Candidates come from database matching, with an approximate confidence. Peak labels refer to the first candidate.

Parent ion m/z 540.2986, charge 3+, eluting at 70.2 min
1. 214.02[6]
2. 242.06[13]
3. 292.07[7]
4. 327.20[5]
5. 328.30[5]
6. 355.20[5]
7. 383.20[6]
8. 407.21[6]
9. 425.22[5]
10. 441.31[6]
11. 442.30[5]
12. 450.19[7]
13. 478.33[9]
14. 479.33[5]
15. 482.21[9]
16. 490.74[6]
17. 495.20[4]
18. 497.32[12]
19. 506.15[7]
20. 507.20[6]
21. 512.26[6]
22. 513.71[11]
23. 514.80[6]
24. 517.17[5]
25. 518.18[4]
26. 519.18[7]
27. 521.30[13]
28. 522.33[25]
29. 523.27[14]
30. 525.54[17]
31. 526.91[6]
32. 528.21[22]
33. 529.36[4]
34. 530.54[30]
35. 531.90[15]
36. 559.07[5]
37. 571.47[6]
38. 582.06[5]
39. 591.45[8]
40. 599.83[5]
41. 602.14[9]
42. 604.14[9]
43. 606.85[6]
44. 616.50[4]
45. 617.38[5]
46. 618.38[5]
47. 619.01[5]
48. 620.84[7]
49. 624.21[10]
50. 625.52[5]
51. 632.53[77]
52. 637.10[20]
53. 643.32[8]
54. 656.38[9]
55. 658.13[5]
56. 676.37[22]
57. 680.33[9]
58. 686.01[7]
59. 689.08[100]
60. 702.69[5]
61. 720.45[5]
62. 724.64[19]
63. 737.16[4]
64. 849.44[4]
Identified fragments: 407.21 (y(3) +FLK); 478.33 (y(4) +A); 591.45 (y(5) +I); 720.45 (y(6) +E); 849.44 (y(7) +E); 425.22 (y(7)++); 482.21 (y(8)++ +N); 214.02 (b(1) +(+57.02)-R); 327.20 (b(2) +I); 656.38 (b(5) +ESL); 571.47 (b(9)++); 606.85 (b(10)++ +A); 680.33 (b(11)++ +F)
Putative peptide: (+57.02)-RIESLNEEIAFLK (more likely than not, 80%) or RIE(+57.02)SLNEEIAFLK (less likely, 5%)
Protein's organism: Mus musculus

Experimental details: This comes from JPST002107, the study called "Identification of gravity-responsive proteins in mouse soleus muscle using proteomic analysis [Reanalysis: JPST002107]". The specimen is from Mus musculus. Digestion was done with trypsin. Precursors were fragmented using CID; instrument: LTQ Orbitrap Elite. Fragments were measured at unit resolution, so match them within 0.5 m/z.